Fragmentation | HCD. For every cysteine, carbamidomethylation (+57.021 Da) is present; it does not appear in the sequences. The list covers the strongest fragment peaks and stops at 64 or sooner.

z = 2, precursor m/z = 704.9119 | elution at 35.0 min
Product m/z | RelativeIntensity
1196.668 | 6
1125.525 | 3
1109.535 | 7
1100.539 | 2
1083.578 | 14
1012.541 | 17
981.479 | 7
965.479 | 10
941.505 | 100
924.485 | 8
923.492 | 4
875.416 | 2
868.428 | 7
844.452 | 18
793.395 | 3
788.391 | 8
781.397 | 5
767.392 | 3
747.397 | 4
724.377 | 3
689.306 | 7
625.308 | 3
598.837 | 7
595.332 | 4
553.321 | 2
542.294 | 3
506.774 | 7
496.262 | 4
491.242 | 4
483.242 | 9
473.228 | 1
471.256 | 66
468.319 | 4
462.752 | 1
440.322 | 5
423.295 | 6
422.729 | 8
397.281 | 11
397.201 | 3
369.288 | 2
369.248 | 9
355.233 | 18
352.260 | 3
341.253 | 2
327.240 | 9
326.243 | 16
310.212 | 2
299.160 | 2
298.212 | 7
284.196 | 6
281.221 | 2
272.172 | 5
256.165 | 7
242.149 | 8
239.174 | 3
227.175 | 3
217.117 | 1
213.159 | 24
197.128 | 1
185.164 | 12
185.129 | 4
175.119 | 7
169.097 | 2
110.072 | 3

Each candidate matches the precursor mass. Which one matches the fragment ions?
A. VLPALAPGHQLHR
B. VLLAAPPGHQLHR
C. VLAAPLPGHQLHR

B. Number of matched b and y ions: 9 for A, 17 for B and 10 for C.

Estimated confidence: confident
Assignments: 110.072 -> imm H; 169.097 -> internal AP; 175.119 -> y1; 185.129 -> internal LA; 185.164 -> a2; 213.159 -> b2; 227.175 -> internal LL; 242.149 -> internal QL; 256.165 -> internal LAA; 298.212 -> internal LLA; 326.243 -> b3; 369.248 -> internal LLAA; 369.288 -> a4; 397.281 -> b4; 422.729 -> y7++; 440.322 -> a5; 468.319 -> b5; 471.256 -> y8++; 506.774 -> y9++; 542.294 -> y10++; 553.321 -> y4; 598.837 -> y11++; 747.397 -> y6; 844.452 -> y7; 924.485 -> y8-NH3; 941.505 -> y8; 1012.541 -> y9; 1083.578 -> y10; 1196.668 -> y11